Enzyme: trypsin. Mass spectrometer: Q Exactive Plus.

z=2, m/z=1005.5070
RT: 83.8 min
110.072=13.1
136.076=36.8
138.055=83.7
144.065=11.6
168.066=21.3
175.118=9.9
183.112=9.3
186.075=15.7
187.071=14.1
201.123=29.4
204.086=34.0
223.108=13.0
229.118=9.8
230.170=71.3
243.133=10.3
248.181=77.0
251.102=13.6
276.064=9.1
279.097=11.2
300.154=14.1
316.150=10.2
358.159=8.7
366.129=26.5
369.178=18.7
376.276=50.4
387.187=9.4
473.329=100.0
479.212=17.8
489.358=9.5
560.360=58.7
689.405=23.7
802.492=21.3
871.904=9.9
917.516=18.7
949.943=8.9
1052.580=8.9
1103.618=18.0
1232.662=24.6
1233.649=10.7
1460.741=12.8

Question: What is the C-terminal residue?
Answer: Lysine, written K.

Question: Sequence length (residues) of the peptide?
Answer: Its length is 16 residues.

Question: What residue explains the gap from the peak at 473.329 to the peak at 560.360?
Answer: Between the peaks lies a gap of 87.031, matching serine (S), for which the residue mass is 87.032.

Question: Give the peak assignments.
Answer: 376.276 [y1 +K(tmt)]; 473.329 [y2 +P]; 560.360 [y3 +S]; 689.405 [y4 +E]; 802.492 [y5 +L]; 917.516 [y6 +D]; 1103.618 [y8 +VS]; 1232.662 [y9 +E]; 187.071 [b2 +AD]; 300.154 [b3 +L]; 387.187 [b4 +S]; 369.178 [b4-H2O]; 183.112 [internal LS-H2O]; 201.123 [internal LS]; 223.108 [internal SY-CO]; 229.118 [internal DL]; 243.133 [internal IE]; 251.102 [internal SY]; 279.097 [internal YD]; 316.150 [internal DLS]; 358.159 [internal DIE]; 366.129 [internal SYD]; 479.212 [internal DLSY]; 136.076 [immonium Y]; 230.170 [intact tag]

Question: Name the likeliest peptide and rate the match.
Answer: ADLSYDIEVSDLESPK(tmt)
How sure: near certain, 99%

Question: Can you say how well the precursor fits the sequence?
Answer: -2.4 ppm, based on a calculated m/z of 1005.5095.

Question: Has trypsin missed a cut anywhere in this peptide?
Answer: No missed cleavages.

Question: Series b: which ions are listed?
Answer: b2, b3 and b4.

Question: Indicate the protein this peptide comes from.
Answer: Histidine-rich glycoprotein (FETUB, A0A8C0NY37), residues 391 to 406; number of other genes with the same peptide: 2.